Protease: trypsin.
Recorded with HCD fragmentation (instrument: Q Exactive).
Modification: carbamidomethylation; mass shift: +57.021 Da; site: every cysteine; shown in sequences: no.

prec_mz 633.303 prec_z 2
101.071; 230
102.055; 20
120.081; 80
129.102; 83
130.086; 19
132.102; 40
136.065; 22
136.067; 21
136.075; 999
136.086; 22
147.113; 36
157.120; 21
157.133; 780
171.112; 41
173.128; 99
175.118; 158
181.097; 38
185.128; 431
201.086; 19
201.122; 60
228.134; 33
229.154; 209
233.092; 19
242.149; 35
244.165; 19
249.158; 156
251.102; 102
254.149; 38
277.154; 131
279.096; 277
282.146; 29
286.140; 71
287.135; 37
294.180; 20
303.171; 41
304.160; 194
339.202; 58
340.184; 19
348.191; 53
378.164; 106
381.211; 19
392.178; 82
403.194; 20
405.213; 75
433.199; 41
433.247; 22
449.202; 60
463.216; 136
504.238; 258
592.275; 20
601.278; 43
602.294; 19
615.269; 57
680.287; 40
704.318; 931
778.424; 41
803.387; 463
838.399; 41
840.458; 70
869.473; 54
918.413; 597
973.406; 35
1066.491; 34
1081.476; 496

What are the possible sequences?
ALYDVAEAEER (firm)

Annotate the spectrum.
102.055 -> imm(E); 136.075 -> imm(Y); 157.133 -> a2; 171.112 -> int VA; 175.118 -> y1; 185.128 -> b2; 201.086 -> int AE; 249.158 -> int LY-CO; 251.102 -> int YD-CO; 277.154 -> int LY; 279.096 -> int YD; 286.140 -> int DVA; 287.135 -> y2-NH3; 304.160 -> y2; 348.191 -> b3; 378.164 -> int YDV; 392.178 -> int LYD; 433.199 -> y3; 449.202 -> int YDVA; 463.216 -> b4; 504.238 -> y4; 615.269 -> y5-H2O; 704.318 -> y6; 803.387 -> y7; 918.413 -> y8; 1081.476 -> y9

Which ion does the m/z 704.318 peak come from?
m/z 704.318 is labelled y6, which refers to the last 6 residues (AEAEER), charge 1+.

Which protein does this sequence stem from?
Metabotropic glutamate receptor 5 (Grm5, Q3UVX5), residues 995 to 1005.

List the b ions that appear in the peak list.
b2, b3 and b4.

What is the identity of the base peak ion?
m/z 136.075 corresponds to imm(Y), i.e. the immonium ion of tyrosine.